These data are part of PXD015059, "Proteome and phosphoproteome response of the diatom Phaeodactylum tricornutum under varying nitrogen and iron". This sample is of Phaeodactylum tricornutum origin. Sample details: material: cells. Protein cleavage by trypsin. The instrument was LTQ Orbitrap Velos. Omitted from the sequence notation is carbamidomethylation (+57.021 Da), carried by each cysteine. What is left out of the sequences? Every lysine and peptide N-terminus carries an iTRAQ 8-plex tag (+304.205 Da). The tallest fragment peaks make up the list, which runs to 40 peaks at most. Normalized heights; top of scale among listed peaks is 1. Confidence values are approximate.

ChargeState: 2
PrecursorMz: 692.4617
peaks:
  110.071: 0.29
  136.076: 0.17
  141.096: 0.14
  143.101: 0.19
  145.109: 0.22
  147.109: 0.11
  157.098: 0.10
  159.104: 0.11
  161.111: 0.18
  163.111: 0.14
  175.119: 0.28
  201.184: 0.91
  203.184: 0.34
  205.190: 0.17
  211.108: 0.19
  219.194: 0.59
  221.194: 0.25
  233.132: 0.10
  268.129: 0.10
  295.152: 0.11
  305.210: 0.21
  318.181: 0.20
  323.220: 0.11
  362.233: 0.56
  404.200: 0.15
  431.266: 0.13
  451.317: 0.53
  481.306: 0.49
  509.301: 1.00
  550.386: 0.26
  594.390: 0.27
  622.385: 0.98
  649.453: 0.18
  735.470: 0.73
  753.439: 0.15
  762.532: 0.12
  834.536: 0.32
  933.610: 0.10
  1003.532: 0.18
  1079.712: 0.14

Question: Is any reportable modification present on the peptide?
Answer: Nope.

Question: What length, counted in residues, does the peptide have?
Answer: Residues: 7.

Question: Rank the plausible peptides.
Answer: GFIIVVK (high)

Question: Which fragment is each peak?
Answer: 305.210 = intact tag, 362.233 = b1, 451.317 = y1, 481.306 = a2, 509.301 = b2, 550.386 = y2, 594.390 = a3, 622.385 = b3, 649.453 = y3, 735.470 = b4, 762.532 = y4, 834.536 = b5, 933.610 = b6